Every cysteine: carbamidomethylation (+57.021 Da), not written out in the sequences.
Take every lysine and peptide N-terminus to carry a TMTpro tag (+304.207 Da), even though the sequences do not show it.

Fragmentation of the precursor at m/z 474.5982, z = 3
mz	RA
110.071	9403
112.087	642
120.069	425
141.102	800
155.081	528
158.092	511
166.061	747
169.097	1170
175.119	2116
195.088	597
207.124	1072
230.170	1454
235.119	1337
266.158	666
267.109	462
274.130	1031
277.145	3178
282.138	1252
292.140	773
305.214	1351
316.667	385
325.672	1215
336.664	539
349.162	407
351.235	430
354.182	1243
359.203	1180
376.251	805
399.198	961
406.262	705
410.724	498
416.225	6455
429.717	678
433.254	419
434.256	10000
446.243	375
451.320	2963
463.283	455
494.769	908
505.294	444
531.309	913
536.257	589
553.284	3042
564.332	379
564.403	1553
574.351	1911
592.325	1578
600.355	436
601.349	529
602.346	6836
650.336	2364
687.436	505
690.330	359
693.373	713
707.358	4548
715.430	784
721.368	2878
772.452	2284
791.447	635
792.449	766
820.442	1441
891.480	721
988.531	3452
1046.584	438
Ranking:
#1 EPALGPHGPSR (99%)
Elemental formula: C56[13C]7H101N17[15N]2O18; Mass error: -1.4 ppm; Share of listed intensity explained: 77%; Cleavages seen: 9 of 10; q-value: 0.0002; Protein: Isoform 2 of Ribonucleoprotein PTB-binding 1 (RAVER1, Q8IY67-2); Neutral mass: 1420.773 Da
Annotated peaks: {"110.071": "imm H", "112.087": "imm R-NH3", "141.102": "internal-PA-CO", "155.081": "internal-GP", "158.092": "y1-NH3+", "169.097": "internal-PA", "175.119": "y1+", "195.088": "internal-HG", "207.124": "internal-PH-CO", "235.119": "internal-PH", "277.145": "y5++", "292.140": "internal-GPH", "305.214": "intact tag", "316.667": "y6-H2O++", "325.672": "y6++", "349.162": "internal-GPHG", "354.182": "y7++", "359.203": "y3+", "399.198": "y4-NH3+", "406.262": "a1+", "410.724": "y8++", "416.225": "y4+", "434.256": "b1+", "446.243": "y9++", "494.769": "y10++", "531.309": "b2+", "536.257": "y5-NH3+", "553.284": "y5+", "574.351": "a3+", "602.346": "b3+", "650.336": "y6+", "687.436": "a4+", "690.330": "y7-NH3+", "707.358": "y7+", "715.430": "b4+", "772.452": "b5+", "820.442": "y8+", "891.480": "y9+", "988.531": "y10+"}

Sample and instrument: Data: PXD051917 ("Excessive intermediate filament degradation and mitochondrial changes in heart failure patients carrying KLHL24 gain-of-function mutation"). This sample is of Homo sapiens origin. The proteins underwent trypsin digestion. Instrument: Orbitrap Exploris 480 (fragmentation by HCD).